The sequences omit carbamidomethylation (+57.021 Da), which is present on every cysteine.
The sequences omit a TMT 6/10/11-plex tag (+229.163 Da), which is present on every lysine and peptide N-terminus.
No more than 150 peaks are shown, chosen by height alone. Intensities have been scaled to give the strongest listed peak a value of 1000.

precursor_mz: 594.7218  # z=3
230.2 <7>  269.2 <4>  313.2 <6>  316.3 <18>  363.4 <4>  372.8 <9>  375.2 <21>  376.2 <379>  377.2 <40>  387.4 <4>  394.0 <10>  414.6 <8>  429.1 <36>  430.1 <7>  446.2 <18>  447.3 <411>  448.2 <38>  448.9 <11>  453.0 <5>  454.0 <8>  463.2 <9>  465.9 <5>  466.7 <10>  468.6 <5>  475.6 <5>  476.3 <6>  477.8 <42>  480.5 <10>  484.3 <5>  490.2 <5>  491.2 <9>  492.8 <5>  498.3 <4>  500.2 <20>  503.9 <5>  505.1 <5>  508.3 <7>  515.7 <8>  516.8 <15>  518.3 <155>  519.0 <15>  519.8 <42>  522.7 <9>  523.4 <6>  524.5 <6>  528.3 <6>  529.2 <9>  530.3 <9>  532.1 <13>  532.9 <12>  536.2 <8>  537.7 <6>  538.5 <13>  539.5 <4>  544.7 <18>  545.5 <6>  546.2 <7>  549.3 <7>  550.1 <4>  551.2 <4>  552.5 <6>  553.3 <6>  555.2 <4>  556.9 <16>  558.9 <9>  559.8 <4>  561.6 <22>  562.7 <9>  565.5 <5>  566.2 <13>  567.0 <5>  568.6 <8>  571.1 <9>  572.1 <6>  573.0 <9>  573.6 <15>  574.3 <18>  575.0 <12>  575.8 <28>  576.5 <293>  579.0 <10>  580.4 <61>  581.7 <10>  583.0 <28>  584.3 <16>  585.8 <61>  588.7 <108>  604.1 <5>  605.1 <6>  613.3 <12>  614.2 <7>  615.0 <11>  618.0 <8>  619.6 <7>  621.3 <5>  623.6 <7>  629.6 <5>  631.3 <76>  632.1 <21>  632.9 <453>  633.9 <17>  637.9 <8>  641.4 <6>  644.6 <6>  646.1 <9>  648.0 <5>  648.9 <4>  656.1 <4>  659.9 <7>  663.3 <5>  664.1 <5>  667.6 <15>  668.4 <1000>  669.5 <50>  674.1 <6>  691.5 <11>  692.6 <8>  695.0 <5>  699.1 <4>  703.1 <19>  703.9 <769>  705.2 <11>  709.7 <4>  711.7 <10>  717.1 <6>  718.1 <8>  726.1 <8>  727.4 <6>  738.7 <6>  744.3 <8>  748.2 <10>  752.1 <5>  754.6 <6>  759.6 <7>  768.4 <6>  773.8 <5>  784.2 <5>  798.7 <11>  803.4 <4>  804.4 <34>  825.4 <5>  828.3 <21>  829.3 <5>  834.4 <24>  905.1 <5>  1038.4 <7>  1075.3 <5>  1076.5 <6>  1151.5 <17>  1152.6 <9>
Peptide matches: {"PLSSLTPLILAAK": "fair, 70%", "PLSSLTPLIIAAK": "speculative, 30%"}
Neutral mass: 1781.144 Da
Annotated peaks (best match): 376.2 is y1 | 377.2 is y1 isotope | 447.3 is y2 | 448.2 is y2 isotope | 477.8 is y7²⁺ | 518.3 is y3 | 575.8 is y9-H2O²⁺ | 576.5 is b9²⁺ | 588.7 is prec-H2O³⁺ | 631.3 is y4 | 632.1 is y4 isotope | 632.9 is b10²⁺ | 668.4 is b11²⁺ | 703.9 is b12²⁺ | 828.3 is b6 | 829.3 is b6 isotope

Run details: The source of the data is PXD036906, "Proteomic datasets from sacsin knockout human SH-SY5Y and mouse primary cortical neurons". The sample is from Mus musculus. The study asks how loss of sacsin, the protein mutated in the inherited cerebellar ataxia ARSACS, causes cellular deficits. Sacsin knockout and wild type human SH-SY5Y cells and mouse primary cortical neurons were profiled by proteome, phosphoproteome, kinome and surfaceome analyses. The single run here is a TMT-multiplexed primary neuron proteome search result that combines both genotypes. Protease for the digest: trypsin. MS/MS fragmentation: CID. The fragment scans are low resolution (about ±0.5 m/z).